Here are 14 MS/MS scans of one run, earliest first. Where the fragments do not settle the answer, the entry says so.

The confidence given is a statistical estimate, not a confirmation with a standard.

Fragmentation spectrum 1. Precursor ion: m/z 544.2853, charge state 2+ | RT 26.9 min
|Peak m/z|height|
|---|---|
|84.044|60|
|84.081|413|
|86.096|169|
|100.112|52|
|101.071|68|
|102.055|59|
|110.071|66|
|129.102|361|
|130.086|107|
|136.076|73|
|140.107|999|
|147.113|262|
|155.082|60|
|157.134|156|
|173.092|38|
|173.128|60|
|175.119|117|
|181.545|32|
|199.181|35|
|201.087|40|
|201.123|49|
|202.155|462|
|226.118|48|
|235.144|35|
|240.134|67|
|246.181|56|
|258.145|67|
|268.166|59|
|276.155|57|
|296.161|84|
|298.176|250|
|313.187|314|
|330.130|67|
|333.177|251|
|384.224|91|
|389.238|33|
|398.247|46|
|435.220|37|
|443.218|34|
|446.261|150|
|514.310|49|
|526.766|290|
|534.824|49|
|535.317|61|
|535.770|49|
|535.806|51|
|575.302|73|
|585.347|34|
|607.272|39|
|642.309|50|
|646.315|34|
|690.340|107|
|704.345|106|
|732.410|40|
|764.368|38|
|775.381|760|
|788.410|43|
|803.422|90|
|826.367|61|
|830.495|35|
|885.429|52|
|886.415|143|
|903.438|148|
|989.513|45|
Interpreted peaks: 84.044 (immonium E-H2O), 84.081 (immonium K-NH3), 86.096 (immonium L/I), 101.071 (immonium Q), 102.055 (immonium E), 129.102 (y1-H2O), 130.086 (y1-NH3), 147.113 (y1), 157.134 (a1), 258.145 (y2-H2O), 276.155 (y2), 296.161 (b2-NH3), 313.187 (b2), 330.130 (int(AEE)), 333.177 (y3), 384.224 (b3), 443.218 (y8-H2O(2+)), 446.261 (y4), 535.770 (precursor-NH3(2+)), 575.302 (y5), 642.309 (b5), 704.345 (y6), 775.381 (y7), 885.429 (y8-H2O), 886.415 (y8-NH3), 903.438 (y8)
Peptide call: K[Propionyl]QAEEIGEK
Reliability: 0.90

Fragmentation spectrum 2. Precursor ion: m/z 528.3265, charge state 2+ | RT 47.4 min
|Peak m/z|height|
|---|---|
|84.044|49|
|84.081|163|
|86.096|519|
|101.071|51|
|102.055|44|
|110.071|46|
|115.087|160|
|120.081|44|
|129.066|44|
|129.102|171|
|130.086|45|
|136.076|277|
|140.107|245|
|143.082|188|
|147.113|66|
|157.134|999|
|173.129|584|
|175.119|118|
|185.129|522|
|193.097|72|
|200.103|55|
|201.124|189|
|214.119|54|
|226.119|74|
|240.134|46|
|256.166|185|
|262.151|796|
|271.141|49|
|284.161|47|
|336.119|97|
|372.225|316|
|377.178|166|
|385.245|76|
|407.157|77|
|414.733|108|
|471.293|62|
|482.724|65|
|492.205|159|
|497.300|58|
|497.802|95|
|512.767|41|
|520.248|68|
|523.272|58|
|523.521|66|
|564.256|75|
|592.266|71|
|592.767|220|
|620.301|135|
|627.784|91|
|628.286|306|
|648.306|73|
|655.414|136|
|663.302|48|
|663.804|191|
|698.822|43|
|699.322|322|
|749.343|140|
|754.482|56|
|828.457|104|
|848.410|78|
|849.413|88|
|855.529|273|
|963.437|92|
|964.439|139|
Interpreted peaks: 84.044 (immonium Q-NH3), 84.081 (immonium K-NH3), 101.071 (immonium Q), 129.102 (y1-H2O), 130.086 (y1-NH3), 147.113 (y1), 173.129 (a2), 201.124 (b2), 284.161 (b3-H2O), 372.225 (y3), 471.293 (y4), 655.414 (y5), 754.482 (y6), 855.529 (y7)
Peptide call: TVTVK[Propionyl]VPQK
Reliability: 0.75

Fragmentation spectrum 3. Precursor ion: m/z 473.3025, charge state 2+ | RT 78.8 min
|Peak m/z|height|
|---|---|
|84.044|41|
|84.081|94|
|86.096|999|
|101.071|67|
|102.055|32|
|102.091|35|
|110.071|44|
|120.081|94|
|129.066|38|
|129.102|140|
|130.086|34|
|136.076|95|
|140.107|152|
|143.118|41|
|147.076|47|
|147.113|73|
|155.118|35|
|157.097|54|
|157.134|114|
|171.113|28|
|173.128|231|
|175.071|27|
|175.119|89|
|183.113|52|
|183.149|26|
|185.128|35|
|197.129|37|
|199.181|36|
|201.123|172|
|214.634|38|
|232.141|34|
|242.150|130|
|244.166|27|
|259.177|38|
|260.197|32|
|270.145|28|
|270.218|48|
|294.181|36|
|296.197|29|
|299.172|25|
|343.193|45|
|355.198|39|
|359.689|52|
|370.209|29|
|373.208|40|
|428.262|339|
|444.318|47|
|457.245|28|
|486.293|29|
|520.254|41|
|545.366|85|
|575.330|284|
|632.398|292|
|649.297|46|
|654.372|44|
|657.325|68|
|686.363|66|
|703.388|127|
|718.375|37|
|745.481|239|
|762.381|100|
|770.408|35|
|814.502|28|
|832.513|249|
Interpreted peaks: 84.081 (immonium K-NH3), 86.096 (immonium L/I), 129.102 (y1-H2O), 130.086 (y1-NH3), 147.113 (y1), 173.128 (a2), 183.113 (b2-H2O), 201.123 (b2), 260.197 (y2), 296.197 (b3-H2O), 355.198 (int(STK[Propionyl]-H2O)), 373.208 (int(STK[Propionyl])), 444.318 (y3), 486.293 (int(LSTK[Propionyl])), 545.366 (y4), 632.398 (y5), 745.481 (y6), 814.502 (y7-H2O), 832.513 (y7)
Peptide call: LSLSTK[Propionyl]LK
Reliability: 0.90

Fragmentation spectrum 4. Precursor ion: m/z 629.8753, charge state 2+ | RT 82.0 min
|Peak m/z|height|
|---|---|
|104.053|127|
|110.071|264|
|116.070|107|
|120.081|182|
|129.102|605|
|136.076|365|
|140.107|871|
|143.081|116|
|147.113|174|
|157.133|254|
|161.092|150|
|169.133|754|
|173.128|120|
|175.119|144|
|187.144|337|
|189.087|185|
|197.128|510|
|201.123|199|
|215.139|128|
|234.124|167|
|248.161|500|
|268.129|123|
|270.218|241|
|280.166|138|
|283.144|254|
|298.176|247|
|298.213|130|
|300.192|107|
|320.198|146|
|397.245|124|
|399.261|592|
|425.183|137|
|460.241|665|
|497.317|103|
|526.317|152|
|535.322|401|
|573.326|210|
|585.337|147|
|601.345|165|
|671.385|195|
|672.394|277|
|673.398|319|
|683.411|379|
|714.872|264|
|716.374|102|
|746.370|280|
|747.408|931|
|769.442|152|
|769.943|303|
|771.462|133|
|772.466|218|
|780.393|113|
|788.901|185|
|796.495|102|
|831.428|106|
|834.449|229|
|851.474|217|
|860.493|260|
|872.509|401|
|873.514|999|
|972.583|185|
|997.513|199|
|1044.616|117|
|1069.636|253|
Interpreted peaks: 104.053 (immonium M), 129.102 (y1-H2O), 147.113 (y1), 187.144 (a2), 197.128 (b2-H2O), 201.123 (y2-NH3), 215.139 (b2), 399.261 (b3), 683.411 (y7-CH4SO), 747.408 (y7), 796.495 (y8-CH4SO), 860.493 (y8), 1044.616 (y9)
Peptide call: TLK[Propionyl]IPAM[Oxidation]TIAK
Reliability: 0.40

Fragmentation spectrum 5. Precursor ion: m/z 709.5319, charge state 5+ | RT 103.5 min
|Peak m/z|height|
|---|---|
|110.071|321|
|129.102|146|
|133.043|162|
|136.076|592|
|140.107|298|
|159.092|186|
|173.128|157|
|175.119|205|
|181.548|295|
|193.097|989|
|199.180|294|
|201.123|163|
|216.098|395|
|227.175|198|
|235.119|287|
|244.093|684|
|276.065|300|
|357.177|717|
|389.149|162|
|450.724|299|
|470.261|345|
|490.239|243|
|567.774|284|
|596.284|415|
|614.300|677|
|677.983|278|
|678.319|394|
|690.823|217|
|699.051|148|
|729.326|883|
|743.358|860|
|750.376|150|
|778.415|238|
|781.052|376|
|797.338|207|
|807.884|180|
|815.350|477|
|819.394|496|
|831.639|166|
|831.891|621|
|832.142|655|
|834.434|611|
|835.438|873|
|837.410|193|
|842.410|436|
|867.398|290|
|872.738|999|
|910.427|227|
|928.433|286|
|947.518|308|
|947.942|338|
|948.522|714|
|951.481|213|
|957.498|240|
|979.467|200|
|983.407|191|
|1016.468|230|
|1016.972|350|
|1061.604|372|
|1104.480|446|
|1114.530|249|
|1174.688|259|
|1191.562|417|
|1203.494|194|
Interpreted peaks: 110.071 (immonium H), 133.043 (immonium C(cam)), 136.076 (immonium Y), 159.092 (immonium W), 175.119 (y1), 193.097 (a2), 216.098 (int(GAS)), 389.149 (int(IC[Carbamidomethyl]D)), 596.284 (y6-H2O), 614.300 (y6), 677.983 (y17(3+)), 678.319 (y17(3+) M+1), 743.358 (y19(3+)), 781.052 (y20(3+)), 797.338 (b7-H2O), 815.350 (b7), 819.394 (y21(3+)), 872.738 (y22(3+)), 910.427 (y23(3+)), 928.433 (b8), 947.942 (y16(2+)), 1016.468 (y17(2+)), 1016.972 (y17(2+) M+1), 1114.530 (y19(2+)), 1203.494 (b10)
Peptide call: GYPHLC[Carbamidomethyl]SIC[Carbamidomethyl]DLPVHSNK[Carbamidomethyl]EWSQHINGASHSR
Reliability: 0.25
Also possible: GYPHLC[Carbamidomethyl]SIC[Carbamidomethyl]DLPVHSNKEWSQH[Carbamidomethyl]INGASHSR 0.10
The site of the modification is ambiguous.

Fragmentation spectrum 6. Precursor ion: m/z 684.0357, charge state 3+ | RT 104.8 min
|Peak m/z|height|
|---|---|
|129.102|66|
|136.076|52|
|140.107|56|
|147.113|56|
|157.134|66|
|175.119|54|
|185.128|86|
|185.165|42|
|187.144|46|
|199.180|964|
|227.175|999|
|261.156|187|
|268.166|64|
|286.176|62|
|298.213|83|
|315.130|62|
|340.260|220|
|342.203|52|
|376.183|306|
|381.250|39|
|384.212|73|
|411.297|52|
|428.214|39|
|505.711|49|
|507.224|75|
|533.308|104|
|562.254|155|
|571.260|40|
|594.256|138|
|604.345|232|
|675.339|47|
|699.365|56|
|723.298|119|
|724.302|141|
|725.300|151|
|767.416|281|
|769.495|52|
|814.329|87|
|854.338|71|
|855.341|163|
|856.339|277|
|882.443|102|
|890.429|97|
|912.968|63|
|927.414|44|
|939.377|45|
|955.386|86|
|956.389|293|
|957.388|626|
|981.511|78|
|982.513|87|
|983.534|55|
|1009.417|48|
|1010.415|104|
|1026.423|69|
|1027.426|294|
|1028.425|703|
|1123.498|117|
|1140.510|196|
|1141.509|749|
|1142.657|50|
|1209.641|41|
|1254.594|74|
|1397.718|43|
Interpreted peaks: 175.119 (y1), 199.180 (a2), 227.175 (b2), 315.130 (int(DAQ)), 342.203 (b3), 384.212 (y6(2+)), 428.214 (int(LDAQ)), 767.416 (y6), 882.443 (y7), 981.511 (y8), 982.513 (y8 M+1)
Peptide call: LLDAQLSTGGIVDPSK[Propionyl]SHR
Reliability: 0.35

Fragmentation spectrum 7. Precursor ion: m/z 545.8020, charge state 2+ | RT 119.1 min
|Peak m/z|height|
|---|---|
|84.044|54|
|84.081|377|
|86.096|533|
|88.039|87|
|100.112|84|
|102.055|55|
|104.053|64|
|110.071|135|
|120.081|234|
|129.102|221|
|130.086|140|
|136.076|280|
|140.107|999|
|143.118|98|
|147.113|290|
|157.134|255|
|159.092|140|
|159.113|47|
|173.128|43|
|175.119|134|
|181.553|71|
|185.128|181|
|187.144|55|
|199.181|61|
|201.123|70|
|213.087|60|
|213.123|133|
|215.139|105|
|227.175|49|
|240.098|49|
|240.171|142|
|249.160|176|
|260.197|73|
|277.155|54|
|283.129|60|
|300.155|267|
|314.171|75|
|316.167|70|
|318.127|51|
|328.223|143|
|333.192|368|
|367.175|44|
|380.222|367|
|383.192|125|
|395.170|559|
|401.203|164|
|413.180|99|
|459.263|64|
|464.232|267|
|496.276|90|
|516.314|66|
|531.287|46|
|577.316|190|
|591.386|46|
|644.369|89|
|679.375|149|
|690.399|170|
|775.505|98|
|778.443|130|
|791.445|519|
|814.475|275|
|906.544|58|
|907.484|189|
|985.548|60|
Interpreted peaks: 84.081 (immonium K-NH3), 86.096 (immonium L/I), 88.039 (a1), 104.053 (immonium M), 129.102 (y1-H2O), 130.086 (y1-NH3), 147.113 (y1), 159.092 (immonium W), 283.129 (b2-NH3), 300.155 (b2), 316.167 (y2-NH3), 328.223 (int(TII)), 333.192 (y2), 383.192 (b3-H2O), 401.203 (b3), 459.263 (int(TIIM)), 464.232 (y3), 496.276 (b4-H2O), 577.316 (y4), 690.399 (y5), 791.445 (y6)
Peptide call: DK[Propionyl]TIIMWK
Reliability: 0.90

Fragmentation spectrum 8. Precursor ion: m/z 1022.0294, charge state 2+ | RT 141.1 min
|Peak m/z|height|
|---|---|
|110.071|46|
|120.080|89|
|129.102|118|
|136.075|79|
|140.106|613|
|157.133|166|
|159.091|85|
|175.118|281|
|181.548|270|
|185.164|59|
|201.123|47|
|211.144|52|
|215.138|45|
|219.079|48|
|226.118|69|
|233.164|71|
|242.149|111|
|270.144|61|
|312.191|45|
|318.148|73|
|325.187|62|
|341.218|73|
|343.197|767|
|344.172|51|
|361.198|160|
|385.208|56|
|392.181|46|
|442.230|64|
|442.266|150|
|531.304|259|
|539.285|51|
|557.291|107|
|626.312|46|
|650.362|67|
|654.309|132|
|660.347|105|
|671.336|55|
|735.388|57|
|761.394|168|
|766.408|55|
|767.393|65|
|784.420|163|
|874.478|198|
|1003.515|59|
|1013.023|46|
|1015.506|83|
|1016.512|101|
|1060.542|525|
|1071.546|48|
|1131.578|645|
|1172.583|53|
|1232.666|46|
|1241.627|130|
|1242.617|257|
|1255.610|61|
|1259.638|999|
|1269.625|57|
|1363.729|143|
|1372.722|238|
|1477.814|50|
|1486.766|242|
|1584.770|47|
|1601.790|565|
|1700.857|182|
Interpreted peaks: 159.091 (immonium W), 175.118 (y1), 215.138 (int(LT)), 242.149 (int(GK[Propionyl])), 325.187 (b3-H2O), 341.218 (int(GK[Propionyl]V)), 343.197 (b3), 344.172 (y2-NH3), 361.198 (y2), 442.230 (int(VDNI)), 442.266 (b4), 531.304 (y4), 539.285 (b5-H2O), 557.291 (b5), 654.309 (b6-NH3), 660.347 (y5), 671.336 (b6), 761.394 (y6), 766.408 (b7-H2O), 767.393 (b7-NH3), 784.420 (b7), 874.478 (y7), 1003.515 (y8), 1013.023 (precursor-H2O(2+)), 1060.542 (y9), 1131.578 (y10), 1241.627 (y11-H2O), 1242.617 (y11-NH3), 1259.638 (y11), 1372.722 (y12), 1486.766 (y13), 1584.770 (y14-NH3), 1601.790 (y14), 1700.857 (y15)
Peptide call: TGK[Propionyl]VDNIQAGELTEGIWR
Reliability: 0.90

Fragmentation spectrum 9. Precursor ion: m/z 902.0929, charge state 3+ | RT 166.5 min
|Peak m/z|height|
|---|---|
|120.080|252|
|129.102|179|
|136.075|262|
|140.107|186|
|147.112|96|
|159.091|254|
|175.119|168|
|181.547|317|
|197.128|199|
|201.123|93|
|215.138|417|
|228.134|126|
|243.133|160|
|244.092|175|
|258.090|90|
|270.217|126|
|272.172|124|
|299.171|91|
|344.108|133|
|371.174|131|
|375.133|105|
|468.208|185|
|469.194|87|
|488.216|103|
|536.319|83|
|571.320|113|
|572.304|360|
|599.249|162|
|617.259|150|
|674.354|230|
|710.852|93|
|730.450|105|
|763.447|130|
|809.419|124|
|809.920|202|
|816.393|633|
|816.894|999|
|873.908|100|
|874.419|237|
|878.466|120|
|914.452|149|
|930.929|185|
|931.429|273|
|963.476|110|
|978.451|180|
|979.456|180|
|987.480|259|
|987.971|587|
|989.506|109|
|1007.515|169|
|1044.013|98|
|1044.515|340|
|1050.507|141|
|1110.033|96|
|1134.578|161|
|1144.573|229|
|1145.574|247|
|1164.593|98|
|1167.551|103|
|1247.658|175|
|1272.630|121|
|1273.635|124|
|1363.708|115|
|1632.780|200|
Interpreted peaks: 120.080 (immonium F), 175.119 (y1), 215.138 (a2), 243.133 (b2), 375.133 (int(ENM)), 468.208 (b4-H2O), 469.194 (b4-NH3), 488.216 (int(IENM)), 536.319 (y4), 599.249 (b5-H2O), 617.259 (b5), 763.447 (y6), 816.393 (y13(2+)), 816.894 (y13(2+) M+1), 873.908 (y14(2+)), 878.466 (y7), 931.429 (y15(2+)), 979.456 (y16-NH3(2+)), 987.971 (y16(2+)), 989.506 (y8-H2O), 1007.515 (y8), 1044.515 (y17(2+)), 1110.033 (y18(2+)), 1144.573 (y9), 1145.574 (y9 M+1), 1272.630 (y10), 1273.635 (y10 M+1)
Peptide call: EIENMILN[Deamidated]DPDFQHEDLNFLTR
Reliability: 0.60
Also possible: EIENMILNDPDFQHEDLNFLTR at M+1 0.35
Deamidation and a 13C precursor both add about 1 Da.

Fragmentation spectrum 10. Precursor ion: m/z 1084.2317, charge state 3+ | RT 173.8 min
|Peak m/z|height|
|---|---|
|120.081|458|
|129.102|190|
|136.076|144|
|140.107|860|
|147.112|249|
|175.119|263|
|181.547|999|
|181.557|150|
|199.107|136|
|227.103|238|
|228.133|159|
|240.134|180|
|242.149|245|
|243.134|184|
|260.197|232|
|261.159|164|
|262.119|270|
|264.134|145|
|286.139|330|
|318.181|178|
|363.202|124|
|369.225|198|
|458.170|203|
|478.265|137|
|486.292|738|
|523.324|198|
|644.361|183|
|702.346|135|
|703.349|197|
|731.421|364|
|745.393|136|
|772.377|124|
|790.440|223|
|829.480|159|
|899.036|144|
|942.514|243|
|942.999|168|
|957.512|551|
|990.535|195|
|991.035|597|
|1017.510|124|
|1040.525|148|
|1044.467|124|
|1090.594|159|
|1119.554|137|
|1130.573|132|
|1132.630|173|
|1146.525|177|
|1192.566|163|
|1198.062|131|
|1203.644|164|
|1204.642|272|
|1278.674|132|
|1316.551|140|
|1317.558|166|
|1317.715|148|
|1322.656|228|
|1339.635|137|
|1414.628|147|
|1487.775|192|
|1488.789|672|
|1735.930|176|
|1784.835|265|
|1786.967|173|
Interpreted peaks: 120.081 (b2-H2O(2+)), 129.102 (y1-H2O), 147.112 (y1), 240.134 (b2-NH3), 260.197 (y2), 286.139 (int(VEG)), 486.292 (y4), 644.361 (y6), 702.346 (b13(2+)), 772.377 (b7), 829.480 (y7), 1090.594 (y9), 1204.642 (y10), 1317.715 (y11), 1488.789 (y13)
Peptide call: QKVEGTEPTTAFNLFVGNLNFNK[Carbamidomethyl]SAPELK
Reliability: 0.40

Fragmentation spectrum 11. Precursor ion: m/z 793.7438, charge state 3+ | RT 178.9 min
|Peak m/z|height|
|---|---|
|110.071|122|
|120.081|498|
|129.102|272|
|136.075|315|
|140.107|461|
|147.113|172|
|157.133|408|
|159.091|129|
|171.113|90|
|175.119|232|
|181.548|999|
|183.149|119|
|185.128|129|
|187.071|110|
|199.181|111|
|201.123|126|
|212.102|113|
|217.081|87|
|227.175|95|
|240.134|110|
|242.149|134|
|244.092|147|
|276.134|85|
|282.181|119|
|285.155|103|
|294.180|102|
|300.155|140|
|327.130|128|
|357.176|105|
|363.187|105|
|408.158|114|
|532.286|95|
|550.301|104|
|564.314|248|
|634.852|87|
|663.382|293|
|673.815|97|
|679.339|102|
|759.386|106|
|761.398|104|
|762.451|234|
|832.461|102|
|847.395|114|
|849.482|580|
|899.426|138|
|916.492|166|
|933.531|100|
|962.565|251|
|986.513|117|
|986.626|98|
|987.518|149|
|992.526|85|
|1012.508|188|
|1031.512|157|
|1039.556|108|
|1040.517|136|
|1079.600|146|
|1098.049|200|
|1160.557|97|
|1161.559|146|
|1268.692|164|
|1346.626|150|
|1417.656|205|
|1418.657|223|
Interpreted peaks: 120.081 (immonium F), 129.102 (y1-H2O), 147.113 (y1), 157.133 (a2), 185.128 (b2), 242.149 (int(GAL)), 294.180 (y2), 300.155 (b3), 532.286 (y4-H2O), 550.301 (y4), 663.382 (y5), 673.815 (b12(2+)), 762.451 (y6), 832.461 (y7-NH3), 849.482 (y7), 916.492 (b8), 962.565 (y8), 1031.512 (b9), 1098.049 (y19(2+)), 1160.557 (b10), 1346.626 (b12), 1417.656 (b13), 1418.657 (b13 M+1)
Peptide call: AIDALREFN[Deamidated]EEGALSVLQQFK
Reliability: 0.99

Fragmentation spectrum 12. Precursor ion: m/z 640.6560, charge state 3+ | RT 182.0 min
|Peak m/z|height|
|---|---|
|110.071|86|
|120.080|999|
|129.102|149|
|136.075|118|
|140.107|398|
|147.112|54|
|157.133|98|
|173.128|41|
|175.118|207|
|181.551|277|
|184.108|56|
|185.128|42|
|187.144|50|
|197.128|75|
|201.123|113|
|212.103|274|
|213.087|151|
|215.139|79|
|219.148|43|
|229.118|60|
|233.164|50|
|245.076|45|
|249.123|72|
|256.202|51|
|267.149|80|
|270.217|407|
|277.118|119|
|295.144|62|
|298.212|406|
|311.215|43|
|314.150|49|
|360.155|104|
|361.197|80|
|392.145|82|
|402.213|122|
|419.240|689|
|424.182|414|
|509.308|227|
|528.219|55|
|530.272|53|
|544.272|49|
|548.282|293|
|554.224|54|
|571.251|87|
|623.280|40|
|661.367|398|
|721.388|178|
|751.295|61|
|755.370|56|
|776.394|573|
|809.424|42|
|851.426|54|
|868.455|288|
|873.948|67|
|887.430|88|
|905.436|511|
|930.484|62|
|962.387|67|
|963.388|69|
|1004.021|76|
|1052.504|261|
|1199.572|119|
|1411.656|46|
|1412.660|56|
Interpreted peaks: 120.080 (immonium F), 157.133 (a1), 175.118 (y1), 184.108 (int(PN-CO)), 185.128 (b1), 201.123 (int(DL-CO)), 212.103 (int(PN)), 213.087 (int(PD)), 229.118 (int(DL)), 245.076 (int(ED)), 249.123 (int(FE-CO)), 267.149 (int(FF-CO)), 270.217 (a2), 277.118 (int(FE)), 295.144 (int(FF)), 298.212 (b2), 360.155 (int(PDF)), 361.197 (b6(2+)), 392.145 (int(FED)), 402.213 (y3-NH3), 419.240 (y3), 424.182 (int(PNPD)), 509.308 (b4), 530.272 (y4-H2O), 548.282 (y4), 571.251 (int(PNPDF)), 661.367 (y5), 721.388 (b6), 751.295 (int(PDFFED)), 776.394 (y6), 851.426 (b7-NH3), 868.455 (b7), 887.430 (y7-H2O), 905.436 (y7), 1052.504 (y8), 1199.572 (y9), 1411.656 (y11), 1412.660 (y11 M+1)
Peptide call: [Propionyl]-KIPNPDFFEDLEPFR
Reliability: 0.50
Also possible: K[Propionyl]IPNPDFFEDLEPFR 0.35
The site of the modification is ambiguous.

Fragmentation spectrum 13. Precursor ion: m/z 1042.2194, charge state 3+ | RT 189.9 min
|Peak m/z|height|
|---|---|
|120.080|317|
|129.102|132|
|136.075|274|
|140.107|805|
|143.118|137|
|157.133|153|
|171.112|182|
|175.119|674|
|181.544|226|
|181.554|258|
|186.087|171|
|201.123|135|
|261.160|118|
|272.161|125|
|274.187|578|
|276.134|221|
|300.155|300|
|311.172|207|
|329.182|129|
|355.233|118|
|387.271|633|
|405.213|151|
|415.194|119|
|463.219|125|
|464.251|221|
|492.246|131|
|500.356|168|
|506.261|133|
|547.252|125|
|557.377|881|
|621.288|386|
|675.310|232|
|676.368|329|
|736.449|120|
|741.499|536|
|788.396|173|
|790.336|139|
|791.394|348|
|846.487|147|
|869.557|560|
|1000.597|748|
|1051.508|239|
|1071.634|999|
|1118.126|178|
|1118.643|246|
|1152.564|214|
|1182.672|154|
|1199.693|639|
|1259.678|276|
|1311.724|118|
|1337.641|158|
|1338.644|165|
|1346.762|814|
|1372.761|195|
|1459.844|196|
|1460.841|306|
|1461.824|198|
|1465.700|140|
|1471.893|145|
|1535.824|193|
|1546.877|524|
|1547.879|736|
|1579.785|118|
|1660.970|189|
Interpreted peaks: 120.080 (immonium F), 136.075 (immonium Y), 143.118 (a2), 171.112 (b2), 175.119 (y1), 186.087 (int(GQ)), 201.123 (int(VT)), 261.160 (int(LF)), 272.161 (b3), 274.187 (y2), 276.134 (int(FQ)), 300.155 (int(K[Propionyl]D)), 311.172 (b4-H2O), 329.182 (b4), 355.233 (int(K[Propionyl]GL)), 387.271 (y3), 405.213 (int(GYK[Propionyl])), 415.194 (int(TGQQ)), 463.219 (int(YK[Propionyl]D)), 464.251 (a5), 492.246 (b5), 500.356 (y4), 506.261 (int(TGYK[Propionyl])), 547.252 (int(PYTGQ)), 557.377 (y5), 675.310 (int(PYTGQQ)), 676.368 (b6), 741.499 (y6), 791.394 (b7), 869.557 (y7), 1000.597 (y8), 1051.508 (b9), 1071.634 (y9), 1152.564 (b10), 1182.672 (y10-NH3), 1199.693 (y10), 1337.641 (b12), 1338.644 (b12 M+1), 1346.762 (y11), 1459.844 (y12), 1460.841 (y12 M+1), 1465.700 (b13), 1546.877 (y13), 1547.879 (y13 M+1)
Peptide call: AVTGYK[Propionyl]DPYTGQQISLFQAMQK[Propionyl]GLIVR
Reliability: 0.90

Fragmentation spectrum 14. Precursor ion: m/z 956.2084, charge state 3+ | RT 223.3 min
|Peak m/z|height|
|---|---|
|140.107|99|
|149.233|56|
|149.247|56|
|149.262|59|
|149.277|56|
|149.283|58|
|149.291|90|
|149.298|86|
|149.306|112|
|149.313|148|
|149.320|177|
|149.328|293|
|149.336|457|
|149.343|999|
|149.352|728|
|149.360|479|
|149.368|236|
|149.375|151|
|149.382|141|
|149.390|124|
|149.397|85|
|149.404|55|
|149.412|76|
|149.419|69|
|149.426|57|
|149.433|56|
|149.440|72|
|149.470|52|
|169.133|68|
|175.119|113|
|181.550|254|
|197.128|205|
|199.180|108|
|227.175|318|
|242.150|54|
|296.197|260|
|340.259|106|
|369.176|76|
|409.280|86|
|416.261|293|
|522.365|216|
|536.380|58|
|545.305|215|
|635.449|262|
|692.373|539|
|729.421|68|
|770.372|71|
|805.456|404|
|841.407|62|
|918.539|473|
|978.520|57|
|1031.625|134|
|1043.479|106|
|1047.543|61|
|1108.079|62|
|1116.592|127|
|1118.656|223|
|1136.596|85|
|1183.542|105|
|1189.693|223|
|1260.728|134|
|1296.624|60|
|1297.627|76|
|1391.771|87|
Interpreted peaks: 175.119 (y1), 199.180 (a2), 227.175 (b2), 296.197 (int(PVV)), 340.259 (b3), 369.176 (int(PGVD)), 409.280 (int(IPVV)), 416.261 (y3), 536.380 (b5), 545.305 (y4), 635.449 (b6), 692.373 (y5), 805.456 (y6), 918.539 (y7), 1031.625 (y8), 1108.079 (y21-NH3(2+)), 1116.592 (y21(2+)), 1118.656 (y9), 1189.693 (y10), 1260.728 (y11), 1391.771 (y12)
Peptide call: LLIPVVPGVDSLNSAMAASILLFEGK[Propionyl]R
Reliability: 0.90

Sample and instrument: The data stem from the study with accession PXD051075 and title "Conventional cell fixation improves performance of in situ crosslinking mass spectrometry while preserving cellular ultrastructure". Species listed for the study: Escherichia coli and Homo sapiens. The sample: strain: A549; material: cells; treatment: 4% formaldehyde fixation; dose: 1 mM labeling reagent; time: 30 min labeling; medium: Ham's F-12K with 10% FBS. Proteins were cut into peptides with trypsin. Instrument: Orbitrap Eclipse; fragmentation: HCD.